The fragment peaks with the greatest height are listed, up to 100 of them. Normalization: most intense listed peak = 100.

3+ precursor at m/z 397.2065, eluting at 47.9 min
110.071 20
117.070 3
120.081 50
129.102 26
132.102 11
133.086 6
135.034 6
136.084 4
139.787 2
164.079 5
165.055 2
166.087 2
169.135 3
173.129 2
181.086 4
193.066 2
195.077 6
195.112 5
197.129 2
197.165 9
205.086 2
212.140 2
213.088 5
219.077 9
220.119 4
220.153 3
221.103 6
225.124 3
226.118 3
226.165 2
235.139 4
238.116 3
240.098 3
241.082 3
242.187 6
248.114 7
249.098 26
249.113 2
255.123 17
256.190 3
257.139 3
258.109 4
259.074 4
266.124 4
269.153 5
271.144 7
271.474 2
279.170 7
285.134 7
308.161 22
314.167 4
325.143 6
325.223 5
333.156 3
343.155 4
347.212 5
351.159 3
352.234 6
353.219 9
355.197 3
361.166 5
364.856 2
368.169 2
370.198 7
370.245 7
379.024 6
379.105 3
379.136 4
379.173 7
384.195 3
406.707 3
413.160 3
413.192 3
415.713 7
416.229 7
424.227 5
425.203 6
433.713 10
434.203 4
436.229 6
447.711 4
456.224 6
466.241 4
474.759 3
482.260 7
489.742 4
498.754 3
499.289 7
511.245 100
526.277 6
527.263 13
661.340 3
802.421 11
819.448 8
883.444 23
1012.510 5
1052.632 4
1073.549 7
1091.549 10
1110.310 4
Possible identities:
1. KIQEM[+15.9949]QHFL, 99%
Modifications: oxidation on M5; Formula: C53H84N14O15S; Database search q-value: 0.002; Taxon: Homo sapiens; Neutral mass: 1188.598 Da
Peak annotations:
* 120.081 = Imm-F
* 110.071 = Imm-H
* 527.263 = y4-NH3
* 132.102 = y1
* 353.219 = b3-NH3
* 416.229 = y3
* 279.170 = y2
* 370.245 = b3
* 499.289 = b4
* 482.260 = b4-NH3
* 352.234 = b3-H2O
* 242.187 = b2
* 526.277 = y4-H2O
* 456.224 = b7^2
* 447.711 = b7-NH3^2
* 413.160 = M[+15.9949]QH internal
* 413.192 = QHF internal

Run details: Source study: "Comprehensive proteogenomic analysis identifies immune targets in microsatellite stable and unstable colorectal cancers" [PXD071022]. Source species: Homo sapiens. No protease step here; the peptides were measured undigested. Analysis was carried out on Orbitrap Ascend.